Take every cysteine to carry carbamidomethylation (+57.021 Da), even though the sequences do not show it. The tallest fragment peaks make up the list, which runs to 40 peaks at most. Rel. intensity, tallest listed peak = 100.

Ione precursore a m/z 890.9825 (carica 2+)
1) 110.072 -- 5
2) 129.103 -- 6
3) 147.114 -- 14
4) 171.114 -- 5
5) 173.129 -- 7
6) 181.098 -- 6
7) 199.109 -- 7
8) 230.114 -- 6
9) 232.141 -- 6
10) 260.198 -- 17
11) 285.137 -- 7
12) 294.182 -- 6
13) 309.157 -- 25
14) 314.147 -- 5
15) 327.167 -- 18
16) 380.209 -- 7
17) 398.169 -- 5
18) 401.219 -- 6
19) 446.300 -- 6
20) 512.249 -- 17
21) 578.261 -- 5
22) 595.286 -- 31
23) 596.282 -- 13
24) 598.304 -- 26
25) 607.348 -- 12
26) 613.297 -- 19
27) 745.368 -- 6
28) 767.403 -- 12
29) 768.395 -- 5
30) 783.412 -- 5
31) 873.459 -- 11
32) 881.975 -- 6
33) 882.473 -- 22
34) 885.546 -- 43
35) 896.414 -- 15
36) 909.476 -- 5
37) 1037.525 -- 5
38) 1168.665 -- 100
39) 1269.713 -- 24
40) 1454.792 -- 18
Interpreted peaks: y1 +K at 147.11 | y2 +L at 260.20 | y4 +SV at 446.30 | y9 at 885.55 | y12 +PGE at 1168.67 | y13 +T at 1269.71 | y15 +GQ at 1454.79 | b2 +PT at 199.11 | b3 +Q at 327.17 | b5 +GQ at 512.25 | b6 +T at 613.30 | b9 +PGE at 896.41 | y1-H2O at 129.10 | y16-NH3^2 at 783.41 | b2-H2O at 181.10 | b3-H2O at 309.16 | b6-H2O at 595.29 | a2 at 171.11 | p-H2O^2 at 881.98 | p-NH3^2 at 882.47 | internal TQ at 230.11 | internal QGQ at 314.15
Shortlist:
#1 PTQGQTPGEPAASLSVLK (0.90)
Theoretical neutral mass: 1779.9367 Da; Mass error: +7.7 ppm; Share of listed intensity explained: 74%; Cleavages seen: 8 of 17; From protein: Ribonuclease P protein subunit p25 (RPP25, Q9BUL9); Position in protein: 113-130; Neutral mass: 1779.950 Da

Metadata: Species sampled: Homo sapiens. Peptides were fragmented with HCD.